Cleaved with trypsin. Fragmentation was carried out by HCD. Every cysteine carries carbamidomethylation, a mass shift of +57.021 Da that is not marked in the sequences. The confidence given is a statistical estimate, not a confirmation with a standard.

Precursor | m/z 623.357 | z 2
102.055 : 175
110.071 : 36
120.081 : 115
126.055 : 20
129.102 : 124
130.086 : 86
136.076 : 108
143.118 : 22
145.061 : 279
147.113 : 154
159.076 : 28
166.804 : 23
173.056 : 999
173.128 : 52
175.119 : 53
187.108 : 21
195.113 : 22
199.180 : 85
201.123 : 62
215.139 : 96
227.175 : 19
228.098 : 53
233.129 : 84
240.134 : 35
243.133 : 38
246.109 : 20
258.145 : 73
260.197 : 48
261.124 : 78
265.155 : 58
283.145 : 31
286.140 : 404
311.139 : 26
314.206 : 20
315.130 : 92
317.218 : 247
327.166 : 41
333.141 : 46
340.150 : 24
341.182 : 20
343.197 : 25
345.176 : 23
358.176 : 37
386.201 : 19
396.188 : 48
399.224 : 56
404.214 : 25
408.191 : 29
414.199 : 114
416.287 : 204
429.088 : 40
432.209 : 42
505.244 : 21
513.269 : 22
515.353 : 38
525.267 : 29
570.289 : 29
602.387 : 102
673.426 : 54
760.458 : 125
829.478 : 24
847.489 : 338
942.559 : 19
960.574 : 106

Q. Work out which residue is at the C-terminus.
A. It is lysine (K).

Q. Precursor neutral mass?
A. Take the m/z, subtract 1.00728, multiply what remains by 2, and you get 1244.699 Da.

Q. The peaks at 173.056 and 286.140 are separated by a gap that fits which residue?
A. The distance between the peaks is 113.084, which fits the residue mass of leucine or isoleucine (L/I), 113.084.

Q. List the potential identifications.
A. [+43.0058]-EIISSASVVGLK
Conf.: firm

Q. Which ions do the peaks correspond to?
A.
| m/z | ion |
|---|---|
| 102.06 | imm E |
| 129.10 | y1-H2O+ |
| 130.09 | y1-NH3+ |
| 145.06 | a1+ |
| 147.11 | y1+ |
| 159.08 | internal SA |
| 173.06 | b1+ |
| 173.13 | internal IS-CO |
| 187.11 | internal SV |
| 199.18 | internal II-CO |
| 201.12 | internal IS |
| 227.18 | internal II |
| 228.10 | internal SSA-H2O |
| 246.11 | internal SSA |
| 258.15 | a2+ |
| 260.20 | y2+ |
| 286.14 | b2+ |
| 314.21 | internal IIS |
| 317.22 | y3+ |
| 333.14 | internal SSAS |
| 343.20 | internal SVVG |
| 345.18 | internal SASV |
| 399.22 | b3+ |
| 416.29 | y4+ |
| 515.35 | y5+ |
| 602.39 | y6+ |
| 673.43 | y7+ |
| 760.46 | y8+ |
| 829.48 | y9-H2O+ |
| 847.49 | y9+ |
| 942.56 | y10-H2O+ |
| 960.57 | y10+ |

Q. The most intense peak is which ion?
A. Peak m/z 173.056 -> b1+: the first residue (E), charge 1+.

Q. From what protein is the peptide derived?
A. Cullin-associated NEDD8-dissociated protein 1 (CAND1, Q86VP6), residues 915 to 926.

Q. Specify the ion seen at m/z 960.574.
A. m/z 960.574 corresponds to y10+, i.e. the last 10 residues (ISSASVVGLK), charge 1+.